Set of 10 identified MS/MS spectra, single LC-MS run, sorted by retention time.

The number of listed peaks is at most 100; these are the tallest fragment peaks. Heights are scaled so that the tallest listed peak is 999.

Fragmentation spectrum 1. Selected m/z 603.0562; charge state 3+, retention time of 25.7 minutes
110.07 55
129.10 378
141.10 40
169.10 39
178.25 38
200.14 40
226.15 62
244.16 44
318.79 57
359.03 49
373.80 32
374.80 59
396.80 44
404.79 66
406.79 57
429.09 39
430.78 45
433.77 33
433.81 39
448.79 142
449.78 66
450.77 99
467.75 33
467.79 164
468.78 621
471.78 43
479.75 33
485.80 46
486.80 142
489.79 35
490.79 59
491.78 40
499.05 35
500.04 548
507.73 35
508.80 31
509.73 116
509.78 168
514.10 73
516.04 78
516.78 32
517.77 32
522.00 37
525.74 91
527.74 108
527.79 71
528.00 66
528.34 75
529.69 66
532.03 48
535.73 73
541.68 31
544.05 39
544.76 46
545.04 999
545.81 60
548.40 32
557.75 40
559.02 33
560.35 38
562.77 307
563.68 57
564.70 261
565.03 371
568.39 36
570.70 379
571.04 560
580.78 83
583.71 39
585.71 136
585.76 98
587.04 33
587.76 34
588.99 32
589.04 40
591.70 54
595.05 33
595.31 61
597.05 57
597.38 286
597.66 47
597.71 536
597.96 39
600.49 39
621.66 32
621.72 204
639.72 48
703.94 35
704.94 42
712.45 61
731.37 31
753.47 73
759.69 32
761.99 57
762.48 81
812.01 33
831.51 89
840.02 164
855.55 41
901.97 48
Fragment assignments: 244.16: y2+ +KP | 712.45: y12++ | 761.99: y13++ +V | 840.02: y15++ +GV | 560.35: y15+++ | 568.39: b10++ | 226.15: y2-H2O+ | 703.94: y12-NH3++ | 753.47: y13-NH3++ | 831.51: y15-NH3++ | 169.10: b2-NH3+ | 597.05: prec-H2O+++ | 597.38: prec-NH3+++ | 597.71: prec-NH3+++ isotope | 762.48: y13++ isotope
Candidate: KGVVVVIKRRSGQRKP, probability 90%
Matched intensity: 16%; Bond coverage: 5 of 15; Neutral mass: 1806.147 Da

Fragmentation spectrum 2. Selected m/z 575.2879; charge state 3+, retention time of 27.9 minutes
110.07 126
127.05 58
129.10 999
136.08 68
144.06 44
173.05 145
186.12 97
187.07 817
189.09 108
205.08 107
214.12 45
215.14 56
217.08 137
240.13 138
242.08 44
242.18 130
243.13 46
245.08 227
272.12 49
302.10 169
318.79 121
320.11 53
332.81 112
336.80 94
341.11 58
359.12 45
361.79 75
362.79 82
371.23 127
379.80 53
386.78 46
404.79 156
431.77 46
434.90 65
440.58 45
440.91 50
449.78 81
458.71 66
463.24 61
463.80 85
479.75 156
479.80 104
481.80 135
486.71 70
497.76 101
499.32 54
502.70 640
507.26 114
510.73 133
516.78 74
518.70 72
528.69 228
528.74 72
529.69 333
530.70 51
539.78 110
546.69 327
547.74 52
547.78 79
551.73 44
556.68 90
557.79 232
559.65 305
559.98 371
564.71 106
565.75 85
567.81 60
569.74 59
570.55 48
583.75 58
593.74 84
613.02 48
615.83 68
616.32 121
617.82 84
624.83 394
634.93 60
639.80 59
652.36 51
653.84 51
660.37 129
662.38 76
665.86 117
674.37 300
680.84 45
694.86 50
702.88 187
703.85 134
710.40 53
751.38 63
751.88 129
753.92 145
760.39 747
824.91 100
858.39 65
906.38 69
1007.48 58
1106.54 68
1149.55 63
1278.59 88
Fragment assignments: 205.08: y2+ +EG | 320.11: y3+ +D | 242.18: b2+ +IK | 371.23: b3+ +E | 499.32: b4+ +K | 662.38: b5+ +Y | 567.81: b10++ | 624.83: b11++ +N | 674.37: b12++ +V | 702.88: b13++ +G | 760.39: b14++ +D | 824.91: b15++ +E | 187.07: y2-H2O+ | 302.10: y3-H2O+ | 359.12: y4-H2O+ | 615.83: b11-H2O++ | 616.32: b11-NH3++ | 665.86: b12-NH3++ | 751.38: b14-H2O++ | 751.88: b14-NH3++ | 272.12: int VGD | 136.08: Y immonium
Candidate: IKEKYGKDATNVGDEG, probability 99%
Matched intensity: 30%; Bond coverage: 10 of 15; Neutral mass: 1722.842 Da

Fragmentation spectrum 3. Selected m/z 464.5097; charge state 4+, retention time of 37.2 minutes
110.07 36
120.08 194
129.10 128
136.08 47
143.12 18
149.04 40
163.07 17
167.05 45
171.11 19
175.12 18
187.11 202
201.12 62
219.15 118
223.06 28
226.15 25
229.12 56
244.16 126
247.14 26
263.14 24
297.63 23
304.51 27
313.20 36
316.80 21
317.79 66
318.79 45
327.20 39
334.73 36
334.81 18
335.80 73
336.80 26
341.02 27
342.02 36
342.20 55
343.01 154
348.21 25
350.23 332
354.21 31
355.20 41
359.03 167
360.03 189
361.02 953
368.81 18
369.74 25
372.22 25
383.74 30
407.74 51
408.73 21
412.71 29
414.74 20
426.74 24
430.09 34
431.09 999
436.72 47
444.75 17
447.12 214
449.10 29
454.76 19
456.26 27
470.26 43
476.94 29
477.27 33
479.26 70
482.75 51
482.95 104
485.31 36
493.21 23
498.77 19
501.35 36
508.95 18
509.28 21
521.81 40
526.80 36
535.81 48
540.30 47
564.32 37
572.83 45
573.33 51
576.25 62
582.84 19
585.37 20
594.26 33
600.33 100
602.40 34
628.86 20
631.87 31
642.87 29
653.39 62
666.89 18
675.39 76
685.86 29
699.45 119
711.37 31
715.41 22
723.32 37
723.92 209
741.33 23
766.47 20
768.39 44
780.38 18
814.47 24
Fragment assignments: 244.16: y2+ +PK | 372.22: y3+ +Q | 485.31: y4+ +I | 600.33: y5+ +D | 479.26: b8++ | 535.81: b9++ +I | 564.32: b10++ +G | 685.86: b12++ +QD | 129.10: y1-H2O+ | 226.15: y2-H2O+ | 354.21: y3-H2O+ | 355.20: y3-NH3+ | 711.37: y6-NH3+ | 768.39: y7-NH3+ | 470.26: b8-H2O++ | 526.80: b9-H2O++ | 120.08: F immonium
Candidate: EKRPKNFGIGQDIQPK, probability 90%
Matched intensity: 15%; Bond coverage: 7 of 15; Neutral mass: 1854.010 Da

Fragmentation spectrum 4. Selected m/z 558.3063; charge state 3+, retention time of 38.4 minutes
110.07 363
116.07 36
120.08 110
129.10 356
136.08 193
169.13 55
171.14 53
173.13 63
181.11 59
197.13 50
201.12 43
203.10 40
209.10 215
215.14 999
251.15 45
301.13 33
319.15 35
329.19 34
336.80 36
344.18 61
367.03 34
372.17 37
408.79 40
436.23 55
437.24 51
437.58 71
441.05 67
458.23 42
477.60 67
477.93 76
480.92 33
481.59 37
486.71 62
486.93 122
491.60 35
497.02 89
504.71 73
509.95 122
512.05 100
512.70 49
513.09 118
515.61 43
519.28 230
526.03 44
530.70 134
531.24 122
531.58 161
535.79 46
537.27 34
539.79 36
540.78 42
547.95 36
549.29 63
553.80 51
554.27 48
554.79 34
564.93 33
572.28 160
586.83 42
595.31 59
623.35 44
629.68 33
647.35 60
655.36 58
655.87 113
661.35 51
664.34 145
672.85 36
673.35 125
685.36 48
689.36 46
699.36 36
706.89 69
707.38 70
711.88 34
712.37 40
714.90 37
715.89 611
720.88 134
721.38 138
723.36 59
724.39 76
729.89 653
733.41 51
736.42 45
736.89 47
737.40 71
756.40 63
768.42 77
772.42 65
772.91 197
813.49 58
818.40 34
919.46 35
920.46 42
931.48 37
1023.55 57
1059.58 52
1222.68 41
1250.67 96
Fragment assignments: 215.14: y2+ +PV | 813.49: y8+ | 768.42: y14++ | 209.10: b2+ +HA | 436.23: b4+ +QV | 537.27: b5+ +T | 723.36: b6+ +W | 673.35: b12++ | 729.89: b13++ +L | 197.13: y2-H2O+ | 724.39: y13-NH3++ | 319.15: b3-H2O+ | 664.34: b12-H2O++ | 720.88: b13-H2O++ | 181.11: a2+ | 110.07: H immonium | 721.38: b13-H2O++ isotope
Candidate: HAQVTWHKRGGSLPV, probability 99%
Matched intensity: 35%; Bond coverage: 8 of 14; Neutral mass: 1671.897 Da
Looks chimeric with: ERAQSIAYHLKIEEQREK [z=4] - 572.28: b5+ | 685.36: b6+ | 756.40: b7+ | 818.40: y6+ | 919.46: b8+ | 931.48: y7+ | 1059.58: y8+

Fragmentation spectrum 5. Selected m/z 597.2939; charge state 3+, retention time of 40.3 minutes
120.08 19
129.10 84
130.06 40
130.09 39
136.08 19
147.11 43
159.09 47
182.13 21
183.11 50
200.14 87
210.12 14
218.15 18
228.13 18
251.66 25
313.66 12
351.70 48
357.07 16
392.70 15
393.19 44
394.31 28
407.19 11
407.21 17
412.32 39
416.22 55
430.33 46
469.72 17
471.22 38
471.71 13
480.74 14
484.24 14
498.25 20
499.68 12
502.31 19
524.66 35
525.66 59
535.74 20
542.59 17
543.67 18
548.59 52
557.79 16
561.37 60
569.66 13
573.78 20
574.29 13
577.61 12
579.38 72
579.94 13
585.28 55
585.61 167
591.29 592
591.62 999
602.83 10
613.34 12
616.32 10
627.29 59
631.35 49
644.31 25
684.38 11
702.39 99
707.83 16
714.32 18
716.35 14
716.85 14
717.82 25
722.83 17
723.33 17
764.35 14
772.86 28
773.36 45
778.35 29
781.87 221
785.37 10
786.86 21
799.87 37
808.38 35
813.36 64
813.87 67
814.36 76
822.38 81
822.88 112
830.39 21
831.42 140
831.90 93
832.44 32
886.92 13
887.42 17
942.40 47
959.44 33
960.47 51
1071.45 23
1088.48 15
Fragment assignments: 147.11: y1+ +K | 218.15: y2+ +A | 502.31: y4+ +RQ | 251.66: y4++ | 631.35: y5+ +E | 702.39: y6+ +A | 351.70: y6++ | 416.22: y7++ +E | 960.47: y8+ +E | 480.74: y8++ | 573.78: y9++ +W | 716.35: y11++ +RE | 781.87: y12++ +M | 228.13: b2+ +QV | 644.31: b5+ +MRE | 830.39: b6+ +W | 959.44: b7+ +E | 1088.48: b8+ +E | 722.83: b11++ +AER | 786.86: b12++ +Q | 822.38: b13++ +A | 129.10: y1-H2O+ | 130.09: y1-NH3+ | 613.34: y5-H2O+ | 684.38: y6-H2O+ | 407.21: y7-H2O++ | 707.83: y11-NH3++ | 772.86: y12-H2O++ | 773.36: y12-NH3++ | 210.12: b2-H2O+ | 498.25: b4-NH3+ | 627.29: b5-NH3+ | 313.66: b5-H2O++ | 407.19: b6-NH3++ | 942.40: b7-NH3+ | 471.22: b7-H2O++ | 471.71: b7-NH3++ | 1071.45: b8-NH3+ | 535.74: b8-H2O++ | 714.32: b11-NH3++ | 778.35: b12-NH3++ | 813.87: b13-NH3++ | 200.14: a2+ | 616.32: a5+ | 591.29: prec-H2O+++ | 591.62: prec-NH3+++ | 159.09: W immonium | 716.85: y11++ isotope | 723.33: b11++ isotope | 814.36: b13-NH3++ isotope | 822.88: b13++ isotope
Candidate: QVMREWEEAERQAK, probability 99%
Matched intensity: 70%; Bond coverage: 11 of 13; Neutral mass: 1788.860 Da

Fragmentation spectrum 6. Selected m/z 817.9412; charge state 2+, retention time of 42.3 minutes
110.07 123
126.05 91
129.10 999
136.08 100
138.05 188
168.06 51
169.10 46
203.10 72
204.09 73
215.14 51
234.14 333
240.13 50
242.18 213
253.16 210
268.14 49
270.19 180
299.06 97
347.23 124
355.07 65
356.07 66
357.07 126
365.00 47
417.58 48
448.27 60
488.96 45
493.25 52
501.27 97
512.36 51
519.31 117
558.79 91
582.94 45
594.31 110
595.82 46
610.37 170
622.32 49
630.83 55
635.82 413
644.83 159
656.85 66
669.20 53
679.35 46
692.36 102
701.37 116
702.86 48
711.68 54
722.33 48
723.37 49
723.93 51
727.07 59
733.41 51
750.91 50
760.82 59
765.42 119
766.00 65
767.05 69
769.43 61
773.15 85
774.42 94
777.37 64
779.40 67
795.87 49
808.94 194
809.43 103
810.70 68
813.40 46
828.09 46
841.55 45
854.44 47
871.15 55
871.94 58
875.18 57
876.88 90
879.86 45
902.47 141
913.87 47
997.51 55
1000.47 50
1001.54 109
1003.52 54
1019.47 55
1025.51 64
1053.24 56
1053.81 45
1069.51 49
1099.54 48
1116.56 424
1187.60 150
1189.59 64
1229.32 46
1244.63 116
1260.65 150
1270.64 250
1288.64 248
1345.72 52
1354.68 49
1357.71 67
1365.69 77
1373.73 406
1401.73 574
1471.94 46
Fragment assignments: 234.14: y2+ +KS | 347.23: y3+ +L | 448.27: y4+ +T | 519.31: y5+ +A | 733.41: y7+ +VD | 1025.51: y9+ +YE | 1365.69: y12+ +PKD | 270.19: b2+ +LR | 610.37: b5+ +PKD | 902.47: b7+ +YE | 1001.54: b8+ +V | 501.27: b8++ | 1116.56: b9+ +D | 558.79: b9++ | 1187.60: b10+ +A | 594.31: b10++ | 1288.64: b11+ +T | 644.83: b11++ | 1401.73: b12+ +L | 701.37: b12++ | 765.42: b13++ +K | 253.16: b2-NH3+ | 1099.54: b9-NH3+ | 1270.64: b11-H2O+ | 635.82: b11-H2O++ | 692.36: b12-H2O++ | 1260.65: a11+ | 1373.73: a12+ | 808.94: prec-H2O++ | 809.43: prec-NH3++ | 215.14: int TL | 242.18: int LK | 136.08: Y immonium
Candidate: LRPKDYEVDATLKS, probability 99%
Matched intensity: 53%; Bond coverage: 9 of 13; Neutral mass: 1633.868 Da

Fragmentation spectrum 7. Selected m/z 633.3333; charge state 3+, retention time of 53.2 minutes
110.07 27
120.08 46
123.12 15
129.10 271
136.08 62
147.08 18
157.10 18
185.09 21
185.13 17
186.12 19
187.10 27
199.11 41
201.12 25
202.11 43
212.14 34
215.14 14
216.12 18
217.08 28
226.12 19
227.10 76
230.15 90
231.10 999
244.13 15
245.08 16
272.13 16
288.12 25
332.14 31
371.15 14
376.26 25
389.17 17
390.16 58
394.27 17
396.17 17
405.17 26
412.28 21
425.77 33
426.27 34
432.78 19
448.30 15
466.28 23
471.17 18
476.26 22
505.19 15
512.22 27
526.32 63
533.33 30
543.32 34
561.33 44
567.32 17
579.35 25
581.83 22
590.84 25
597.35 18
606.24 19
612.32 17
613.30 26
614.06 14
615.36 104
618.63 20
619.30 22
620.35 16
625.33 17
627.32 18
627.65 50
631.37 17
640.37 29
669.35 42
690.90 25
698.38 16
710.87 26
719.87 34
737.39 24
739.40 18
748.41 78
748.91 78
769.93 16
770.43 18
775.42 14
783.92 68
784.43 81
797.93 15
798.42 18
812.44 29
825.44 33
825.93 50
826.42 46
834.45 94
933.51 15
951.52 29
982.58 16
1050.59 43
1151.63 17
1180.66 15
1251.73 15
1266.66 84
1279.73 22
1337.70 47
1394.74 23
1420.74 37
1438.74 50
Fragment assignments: 231.10: y2+ +PD | 332.14: y3+ +T | 230.15: b2+ +TK | 1180.66: b11+ | 590.84: b11++ | 1279.73: b12+ +V | 640.37: b12++ | 690.90: b13++ +T | 748.41: b14++ +D | 783.92: b15++ +A | 834.45: b16++ +T | 212.14: b2-H2O+ | 199.11: b4-NH3++ | 581.83: b11-H2O++ | 631.37: b12-H2O++ | 739.40: b14-H2O++ | 825.44: b16-H2O++ | 825.93: b16-NH3++ | 1251.73: a12+ | 157.10: int PS-CO | 185.09: int PS | 201.12: int TV | 215.14: int LT | 217.08: int TD | 288.12: int TDA | 389.17: int TDAT | 748.91: b14++ isotope | 784.43: b15++ isotope
Candidate: TKPSPRLGELTVTDATPD, probability 90%
Matched intensity: 47%; Bond coverage: 7 of 17; Neutral mass: 1896.978 Da

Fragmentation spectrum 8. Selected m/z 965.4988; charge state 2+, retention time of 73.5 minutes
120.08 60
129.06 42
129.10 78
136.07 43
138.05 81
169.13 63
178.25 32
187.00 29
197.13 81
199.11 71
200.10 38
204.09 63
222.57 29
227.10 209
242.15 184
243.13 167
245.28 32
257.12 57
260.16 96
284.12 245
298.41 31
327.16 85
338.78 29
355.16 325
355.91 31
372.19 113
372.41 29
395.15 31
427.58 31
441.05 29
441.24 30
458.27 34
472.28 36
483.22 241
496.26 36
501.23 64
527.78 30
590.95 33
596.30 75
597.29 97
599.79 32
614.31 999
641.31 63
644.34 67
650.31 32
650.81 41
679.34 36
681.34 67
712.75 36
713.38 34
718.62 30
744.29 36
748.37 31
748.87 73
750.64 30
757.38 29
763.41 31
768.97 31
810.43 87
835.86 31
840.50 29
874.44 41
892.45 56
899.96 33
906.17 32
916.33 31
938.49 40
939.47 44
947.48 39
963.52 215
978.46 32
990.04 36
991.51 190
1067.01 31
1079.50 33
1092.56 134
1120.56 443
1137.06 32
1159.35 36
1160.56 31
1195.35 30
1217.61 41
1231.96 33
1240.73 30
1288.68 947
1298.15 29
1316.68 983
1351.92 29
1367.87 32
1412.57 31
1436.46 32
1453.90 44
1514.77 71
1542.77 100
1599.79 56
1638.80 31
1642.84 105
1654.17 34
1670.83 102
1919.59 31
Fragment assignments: 260.16: y2+ +QL | 614.31: y6+ | 713.38: y7+ +V | 810.43: y8+ +P | 939.47: y9+ +E | 458.27: b4+ | 644.34: b6+ +GE | 892.45: b8+ +FT | 991.51: b9+ +V | 496.26: b9++ | 1120.56: b10+ +E | 1217.61: b11+ +P | 1316.68: b12+ +V | 1542.77: b14+ +PE | 1599.79: b15+ +G | 1670.83: b16+ +A | 242.15: y2-H2O+ | 243.13: y2-NH3+ | 596.30: y6-H2O+ | 597.29: y6-NH3+ | 441.24: b4-NH3+ | 874.44: b8-H2O+ | 963.52: a9+ | 1092.56: a10+ | 1288.68: a12+ | 1514.77: a14+ | 1642.84: a16+ | 129.06: int GA | 169.13: int PV-CO | 197.13: int PV | 199.11: int EP-CO | 200.10: int AQ | 227.10: int EP | 257.12: int GAQ | 284.12: int PEG | 355.16: int PEGA | 483.22: int PEGAQ | 120.08: F immonium
Candidate: SRLTGEFTVEPVPEGAQL, probability 99%
Matched intensity: 74%; Bond coverage: 10 of 17; Neutral mass: 1928.983 Da

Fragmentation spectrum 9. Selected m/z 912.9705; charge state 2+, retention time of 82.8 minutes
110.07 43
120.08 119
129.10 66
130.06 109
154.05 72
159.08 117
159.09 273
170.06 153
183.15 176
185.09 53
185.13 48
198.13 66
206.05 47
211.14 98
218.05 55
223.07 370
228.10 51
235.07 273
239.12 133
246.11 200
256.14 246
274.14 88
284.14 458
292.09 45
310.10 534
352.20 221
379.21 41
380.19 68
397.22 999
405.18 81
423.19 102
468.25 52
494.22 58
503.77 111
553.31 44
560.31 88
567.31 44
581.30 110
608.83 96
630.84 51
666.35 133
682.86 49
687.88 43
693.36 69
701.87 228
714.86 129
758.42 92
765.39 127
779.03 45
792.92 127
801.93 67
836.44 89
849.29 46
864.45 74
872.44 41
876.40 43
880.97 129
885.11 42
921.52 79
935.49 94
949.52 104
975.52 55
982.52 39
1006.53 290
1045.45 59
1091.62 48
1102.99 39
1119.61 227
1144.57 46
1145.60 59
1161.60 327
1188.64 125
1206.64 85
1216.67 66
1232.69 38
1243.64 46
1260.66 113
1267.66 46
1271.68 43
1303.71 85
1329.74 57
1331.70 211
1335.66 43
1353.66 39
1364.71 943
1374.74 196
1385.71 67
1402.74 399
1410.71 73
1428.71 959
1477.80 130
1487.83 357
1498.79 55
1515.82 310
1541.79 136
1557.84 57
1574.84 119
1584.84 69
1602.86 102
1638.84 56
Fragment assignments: 223.07: y2+ +M[Oxidation]G | 310.10: y3+ +S | 423.19: y4+ +L | 494.22: y5+ +A | 876.40: y9+ | 1145.60: y11+ +RI | 1428.71: y14+ +PGE | 714.86: y14++ | 1541.79: y15+ +I | 1638.84: y16+ +P | 284.14: b2+ +WP | 397.22: b3+ +I | 836.44: b7+ | 949.52: b8+ +I | 1161.60: b10+ +PD | 581.30: b10++ | 1260.66: b11+ +V | 630.84: b11++ | 1331.70: b12+ +A | 666.35: b12++ | 1402.74: b13+ +A | 701.87: b13++ | 1515.82: b14+ +L | 758.42: b14++ | 1602.86: b15+ +S | 801.93: b15++ | 159.08: y2-CH4SO+ | 246.11: y3-CH4SO+ | 292.09: y3-H2O+ | 405.18: y4-H2O+ | 1267.66: y13-CH4SO+ | 1364.71: y14-CH4SO+ | 1410.71: y14-H2O+ | 682.86: y14-CH4SO++ | 1477.80: y15-CH4SO+ | 1574.84: y16-CH4SO+ | 379.21: b3-H2O+ | 1144.57: b10-NH3+ | 1243.64: b11-NH3+ | 1385.71: b13-NH3+ | 693.36: b13-NH3++ | 1498.79: b14-NH3+ | 1584.84: b15-H2O+ | 792.92: b15-H2O++ | 256.14: a2+ | 921.52: a8+ | 1303.71: a12+ | 1374.74: a13+ | 1487.83: a14+ | 880.97: prec-CH4SO++ | 183.15: int PI-CO | 185.13: int AL | 211.14: int PI | 235.07: int SM[Oxidation] | 553.31: int PGERI | 567.31: int PDVAAL | 159.09: W immonium
Candidate: WPIPGERIPDVAALSM[Oxidation]G, probability 99%
Matched intensity: 75%; Bond coverage: 12 of 16; Neutral mass: 1823.926 Da

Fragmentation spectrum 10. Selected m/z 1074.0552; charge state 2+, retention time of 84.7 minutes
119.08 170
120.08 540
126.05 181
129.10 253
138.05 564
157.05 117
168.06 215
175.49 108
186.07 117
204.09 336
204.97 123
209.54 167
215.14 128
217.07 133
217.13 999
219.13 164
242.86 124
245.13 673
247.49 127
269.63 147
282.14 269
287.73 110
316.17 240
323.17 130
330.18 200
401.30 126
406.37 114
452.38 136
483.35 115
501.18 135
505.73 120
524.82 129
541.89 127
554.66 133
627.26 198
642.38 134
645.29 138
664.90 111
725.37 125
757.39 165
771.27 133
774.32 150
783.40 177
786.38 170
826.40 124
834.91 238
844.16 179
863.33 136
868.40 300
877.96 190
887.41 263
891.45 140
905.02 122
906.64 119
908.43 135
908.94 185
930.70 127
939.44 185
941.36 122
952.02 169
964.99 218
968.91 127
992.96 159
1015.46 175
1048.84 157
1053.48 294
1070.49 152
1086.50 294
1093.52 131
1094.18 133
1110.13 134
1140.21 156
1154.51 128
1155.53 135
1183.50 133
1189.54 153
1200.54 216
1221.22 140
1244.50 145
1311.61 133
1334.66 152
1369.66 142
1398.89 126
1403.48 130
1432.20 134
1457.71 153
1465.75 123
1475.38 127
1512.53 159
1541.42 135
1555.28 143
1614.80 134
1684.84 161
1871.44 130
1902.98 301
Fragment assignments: 219.13: y2+ +IS | 1902.98: y18+ | 245.13: b2+ +FP | 645.29: b6+ | 774.32: b7+ +E | 887.41: b8+ +L | 1015.46: b9+ +Q | 1086.50: b10+ +A | 1200.54: b11+ +N | 908.43: b17++ | 964.99: b18++ +L | 1614.80: y15-NH3+ | 1183.50: b11-NH3+ | 1311.61: b12-NH3+ | 217.13: a2+ | 282.14: int PPS | 316.17: int LVC | 330.18: int CLI | 627.26: int PPSSEE | 120.08: F immonium | 908.94: b17++ isotope
Candidate: FPPSSEELQANKATLVCLIS, probability 90%
Matched intensity: 33%; Bond coverage: 9 of 19; Neutral mass: 2146.096 Da

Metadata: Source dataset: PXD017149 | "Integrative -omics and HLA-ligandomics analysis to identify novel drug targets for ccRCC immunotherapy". Organism: Homo sapiens. Experimental condition: material: tumor tissue; clinical group: clear cell renal cell carcinoma; extract: HLA class II peptides (Tü39 and L243 immunoprecipitation). Peptides analyzed as is, no protease digest. Peptides were fragmented with HCD and the spectra were recorded on LTQ Orbitrap.